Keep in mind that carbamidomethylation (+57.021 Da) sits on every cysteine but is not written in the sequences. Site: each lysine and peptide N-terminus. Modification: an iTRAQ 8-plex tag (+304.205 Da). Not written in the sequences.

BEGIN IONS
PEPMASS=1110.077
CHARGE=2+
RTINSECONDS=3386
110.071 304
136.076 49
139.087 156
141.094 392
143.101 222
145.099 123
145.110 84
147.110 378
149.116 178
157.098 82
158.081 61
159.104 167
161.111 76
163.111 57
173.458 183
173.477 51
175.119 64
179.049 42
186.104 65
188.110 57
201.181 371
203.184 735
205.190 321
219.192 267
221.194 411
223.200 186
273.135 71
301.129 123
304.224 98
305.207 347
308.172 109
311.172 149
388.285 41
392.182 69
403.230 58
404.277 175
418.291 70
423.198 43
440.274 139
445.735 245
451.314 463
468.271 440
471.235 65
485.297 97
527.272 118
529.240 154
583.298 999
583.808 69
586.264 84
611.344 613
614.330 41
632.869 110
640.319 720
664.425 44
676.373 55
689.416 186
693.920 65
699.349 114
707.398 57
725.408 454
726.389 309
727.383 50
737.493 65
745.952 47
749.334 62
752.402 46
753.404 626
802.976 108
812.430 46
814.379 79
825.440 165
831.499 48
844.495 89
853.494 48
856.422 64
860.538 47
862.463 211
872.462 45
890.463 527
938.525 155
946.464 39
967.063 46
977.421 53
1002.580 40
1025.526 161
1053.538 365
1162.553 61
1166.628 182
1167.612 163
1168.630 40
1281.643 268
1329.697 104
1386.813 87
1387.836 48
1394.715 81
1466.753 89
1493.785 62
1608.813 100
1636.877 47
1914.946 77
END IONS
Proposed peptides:
1) YDGIHYLDIVDCK, probability 0.99
Mods: only the fixed ones
Calculated mass: 2218.1554 Da
Intensity explained: 49%
Backbone bonds with an ion: 12 of 12
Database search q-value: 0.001
Order not fixed by the main ion series: none
Ions assigned: y1 451.31, y2 611.34, y4 825.44, y5 938.53, y8 1329.70, y9 1466.75, y11 1636.88, b1 468.27, b2 583.30, b3 640.32, b4 753.40, b5 890.46, b6 1053.54, b6 2+ 527.27, b7 1166.63, b7 2+ 583.81, b8 1281.64, b9 1394.72, b10 1493.79, b11 1608.81, b5-H2O 872.46, a1 440.27, a4 725.41, a5 862.46, a6 1025.53, internal HY-CO 273.14, internal HY 301.13, internal GIH 308.17, internal YLD 392.18, internal DGIH 423.20, internal GIHY 471.24, internal HYLD 529.24, H immonium 110.07, Y immonium 136.08

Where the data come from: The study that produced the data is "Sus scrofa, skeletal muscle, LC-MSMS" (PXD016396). Material from Sus scrofa domesticus was analysed. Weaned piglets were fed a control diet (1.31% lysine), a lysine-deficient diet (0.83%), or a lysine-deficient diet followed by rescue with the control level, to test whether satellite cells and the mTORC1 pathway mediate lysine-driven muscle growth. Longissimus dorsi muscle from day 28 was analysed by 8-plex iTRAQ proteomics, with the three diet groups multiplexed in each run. Sample details: run type: fraction series; strain: Duroc x Landrace x Large White crossbred; material: longissimus dorsi skeletal muscle; multiplexed diets: control (1.31% lysine), lysine deficiency (0.83% lysine), lysine rescue, pooled reference; fraction: 12. Proteolytic enzyme: trypsin. Fragmentation by HCD; spectra measured on Orbitrap Fusion.